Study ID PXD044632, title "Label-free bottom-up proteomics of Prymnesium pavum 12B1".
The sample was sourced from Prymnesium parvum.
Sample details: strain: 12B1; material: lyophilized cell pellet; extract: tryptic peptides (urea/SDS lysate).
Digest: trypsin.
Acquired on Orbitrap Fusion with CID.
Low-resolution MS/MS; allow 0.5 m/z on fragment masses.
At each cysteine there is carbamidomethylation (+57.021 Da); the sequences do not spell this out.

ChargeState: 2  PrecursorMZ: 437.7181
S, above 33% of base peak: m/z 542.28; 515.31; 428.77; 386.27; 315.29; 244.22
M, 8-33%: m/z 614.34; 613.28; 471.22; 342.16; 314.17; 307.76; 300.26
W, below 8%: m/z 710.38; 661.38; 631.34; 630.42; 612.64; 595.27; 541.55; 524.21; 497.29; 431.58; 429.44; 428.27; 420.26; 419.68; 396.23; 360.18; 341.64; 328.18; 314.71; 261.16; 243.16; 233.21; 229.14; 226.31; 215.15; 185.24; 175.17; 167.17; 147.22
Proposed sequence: EMVEAAPK - 99%
Molecular formula: C37H63N9O13S; Calculated monoisotopic mass: 873.4266 Da; Precursor mass error: -5.7 ppm; Share of listed intensity explained: 83%; Species: Prymnesium parvum; Order taken from the database: E1-M2
Fragment annotation: 315.29 [y3], 542.28 [b5-H2O], 428.77 [precursor-H2O++], 515.31 [y5], 386.27 [y4], 244.22 [y2], 342.16 [b3-H2O], 613.28 [b6-H2O], 471.22 [b4-H2O], 307.76 [y6++], 243.16 [b2-H2O], 261.16 [b2], 147.22 [y1], 226.31 [y2-H2O], 631.34 [b6], 233.21 [a2], 497.29 [y5-H2O], 710.38 [b7-H2O]